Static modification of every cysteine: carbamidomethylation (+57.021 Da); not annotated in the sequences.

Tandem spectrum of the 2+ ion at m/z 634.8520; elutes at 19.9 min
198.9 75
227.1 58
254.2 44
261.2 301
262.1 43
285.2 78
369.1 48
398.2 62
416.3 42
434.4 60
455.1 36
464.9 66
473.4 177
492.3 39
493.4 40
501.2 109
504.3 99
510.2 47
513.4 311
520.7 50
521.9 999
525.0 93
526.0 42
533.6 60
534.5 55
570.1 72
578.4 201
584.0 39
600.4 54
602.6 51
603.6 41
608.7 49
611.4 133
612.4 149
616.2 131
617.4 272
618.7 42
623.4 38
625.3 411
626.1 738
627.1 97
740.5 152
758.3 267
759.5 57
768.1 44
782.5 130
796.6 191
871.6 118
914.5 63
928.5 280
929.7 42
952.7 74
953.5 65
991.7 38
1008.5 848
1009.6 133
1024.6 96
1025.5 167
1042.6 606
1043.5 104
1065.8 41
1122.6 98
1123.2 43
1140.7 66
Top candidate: LINGLERPDGGK - firm
Monoisotopic mass: 1267.6884 Da; Precursor error: +0.8 ppm; Matched intensity: 66%; Cleavages seen: 8 of 11; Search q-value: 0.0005; Protein: Aliphatic sulfonates import ATP-binding protein SsuB (ssuB_1, A0A136WI88); Residues the ladder does not order: E6-R7, P8-D9
Labelled peaks:
227.1: b2
261.2: y3
398.2: b4
464.9: y9++
473.4: y5
493.4: b5-H2O
521.9: y10++
578.4: y11++
611.4: y6-H2O
612.4: y6-NH3 or a6
623.4: b6-NH3
626.1: prec-H2O++
740.5: y7-H2O
758.3: y7
759.5: y7 M+1
796.6: b7
871.6: y8
928.5: y9
929.7: y9 M+1
1008.5: b9
1009.6: b9 M+1
1024.6: y10-H2O
1025.5: y10-NH3
1042.6: y10
1043.5: y10 M+1
1122.6: b11

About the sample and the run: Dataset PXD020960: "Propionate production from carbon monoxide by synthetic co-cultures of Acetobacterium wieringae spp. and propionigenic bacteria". Organisms in this study: Acetobacterium wieringae and Anaerotignum neopropionicum DSM 3847. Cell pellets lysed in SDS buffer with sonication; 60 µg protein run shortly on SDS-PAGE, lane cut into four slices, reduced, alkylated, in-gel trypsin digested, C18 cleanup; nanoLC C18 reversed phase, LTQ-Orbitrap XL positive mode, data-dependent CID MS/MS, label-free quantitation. enzyme=trypsin. For these spectra the fragmentation method was CID. Expect fragment mass errors of up to 0.5 m/z.